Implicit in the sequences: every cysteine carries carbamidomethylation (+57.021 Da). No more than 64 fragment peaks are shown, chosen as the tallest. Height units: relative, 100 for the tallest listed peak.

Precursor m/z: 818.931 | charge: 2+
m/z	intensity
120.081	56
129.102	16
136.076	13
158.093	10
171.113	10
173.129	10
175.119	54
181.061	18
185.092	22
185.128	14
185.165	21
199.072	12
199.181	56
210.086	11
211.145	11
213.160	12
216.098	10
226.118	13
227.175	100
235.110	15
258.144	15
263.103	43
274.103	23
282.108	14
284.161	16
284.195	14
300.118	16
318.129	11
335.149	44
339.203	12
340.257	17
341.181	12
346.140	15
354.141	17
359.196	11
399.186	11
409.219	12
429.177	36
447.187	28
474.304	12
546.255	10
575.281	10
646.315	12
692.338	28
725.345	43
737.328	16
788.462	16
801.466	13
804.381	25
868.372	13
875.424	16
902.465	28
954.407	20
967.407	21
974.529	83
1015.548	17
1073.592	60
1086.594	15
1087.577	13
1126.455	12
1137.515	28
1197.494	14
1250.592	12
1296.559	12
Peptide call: FDTTVVGENTVSLVR
Reliability: 0.99
Next best: none
Modifications: none; Molecular formula: C71H117N19O25; Calculated monoisotopic mass: 1635.8468 Da; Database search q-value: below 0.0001; Protein: DUF3577 domain-containing protein (PMI2628, B4EXZ6); Position in protein: 57-71; Protein's organism: Proteus mirabilis
Fragment assignments: 120.081 [imm F], 158.093 [y1-NH3], 175.119 [y1], 235.110 [a2], 263.103 [b2], 300.118 [int(DTT-H2O)], 318.129 [int(DTT)], 346.140 [b3-H2O], 447.187 [b4-H2O], 474.304 [y4], 546.255 [b5-H2O], 788.462 [y7], 974.529 [y9], 1073.592 [y10], 1250.592 [b12]

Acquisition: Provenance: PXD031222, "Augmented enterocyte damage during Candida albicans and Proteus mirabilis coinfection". The study covers Candida albicans and Proteus mirabilis HI4320. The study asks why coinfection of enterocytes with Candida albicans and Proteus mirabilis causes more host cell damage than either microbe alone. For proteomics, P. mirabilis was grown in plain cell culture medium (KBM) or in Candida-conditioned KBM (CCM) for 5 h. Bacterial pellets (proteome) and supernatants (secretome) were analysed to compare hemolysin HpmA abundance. Cleavage enzyme: trypsin. Which instrument? Q Exactive HF.